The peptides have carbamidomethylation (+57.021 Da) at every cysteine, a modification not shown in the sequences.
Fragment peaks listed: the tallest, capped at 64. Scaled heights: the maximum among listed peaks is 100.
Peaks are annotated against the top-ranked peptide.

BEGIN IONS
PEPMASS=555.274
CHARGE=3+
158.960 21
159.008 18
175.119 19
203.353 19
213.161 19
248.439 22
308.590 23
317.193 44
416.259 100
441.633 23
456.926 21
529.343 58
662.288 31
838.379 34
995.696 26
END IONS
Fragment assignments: y_1 (175.12), LV internal (213.16), y_3 (317.19), y_4 (416.26), y_5 (529.34), b_6 (662.29)
Call: GRETAM(+15.99)SEEQLVAAR
Match probability: 0.90
Explained intensity: 57% | Taxon: Caenorhabditis elegans | Measured neutral mass: 1662.800 Da

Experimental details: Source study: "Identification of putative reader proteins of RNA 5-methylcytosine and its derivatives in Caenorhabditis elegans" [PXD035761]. The sample derives from Caenorhabditis elegans. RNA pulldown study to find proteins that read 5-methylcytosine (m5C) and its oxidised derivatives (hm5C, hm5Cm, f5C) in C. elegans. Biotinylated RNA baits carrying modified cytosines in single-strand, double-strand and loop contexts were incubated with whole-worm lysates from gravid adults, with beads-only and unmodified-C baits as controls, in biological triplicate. The sample: material: whole worm lysate, RNA bait pulldown; time: gravid adult; medium: NGM plates with E. coli HB101. The proteins underwent trypsin digestion. Source instrument: Q Exactive. Fragment m/z values are singly charged equivalents where a charge could be assigned, and as recorded otherwise.